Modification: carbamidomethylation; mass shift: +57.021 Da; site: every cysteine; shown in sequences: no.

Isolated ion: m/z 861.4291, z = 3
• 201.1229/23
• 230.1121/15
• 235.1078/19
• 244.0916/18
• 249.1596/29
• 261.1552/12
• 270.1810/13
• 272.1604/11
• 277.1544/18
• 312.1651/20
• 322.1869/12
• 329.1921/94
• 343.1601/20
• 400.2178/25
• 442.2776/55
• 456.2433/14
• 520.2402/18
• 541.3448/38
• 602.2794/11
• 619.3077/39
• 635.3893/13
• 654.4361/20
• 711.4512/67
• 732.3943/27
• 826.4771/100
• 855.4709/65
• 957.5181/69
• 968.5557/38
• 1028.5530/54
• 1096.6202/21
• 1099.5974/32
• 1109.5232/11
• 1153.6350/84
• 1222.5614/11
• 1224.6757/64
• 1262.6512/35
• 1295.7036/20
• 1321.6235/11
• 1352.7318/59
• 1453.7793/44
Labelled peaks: y3 (329.1921), y4 (442.2776), y5 (541.3448), y7 (711.4512), y8 (826.4771), y9 (957.5181), y10 (1028.5530), y11 (1099.5974), y12 (1262.6512), b2 (277.1544), b4 (520.2402), b5 (619.3077), b6 (732.3943), y3-NH3 (312.1651), b5-NH3 (602.2794), a2 (249.1596), internal-YA (235.1078), internal-DQ (244.0916), internal-VIG (270.1810), internal-DQV (343.1601), internal-IDQV (456.2433)
Candidate: YIDQVIGGTNCVYAAMN(+0.98)GLVLPGR
How sure: firm
Calculated mass: 2581.2669 Da; Precursor error: -0.5 ppm; Share of listed intensity explained: 59%; Backbone bonds with an ion: 13 of 23; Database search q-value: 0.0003; Protein match: Fused malic enzyme oxidoreductase phosphotransacetylase (maeB1, Q1LIV8); Location: 671-694; Measured neutral mass: 2581.265 Da; Residues whose order the peaks leave open: Y1-I2, D3-Q4, G7-V12, G18-L19, P22-R24

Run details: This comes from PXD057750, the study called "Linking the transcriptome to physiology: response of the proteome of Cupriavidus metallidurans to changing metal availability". Sample origin: Cupriavidus metallidurans CH34. Sample conditions: medium: Tris-buffered mineral salt medium with sodium gluconate. The digestion used trypsin. Instrument: Orbitrap Exploris 480; fragmentation: HCD.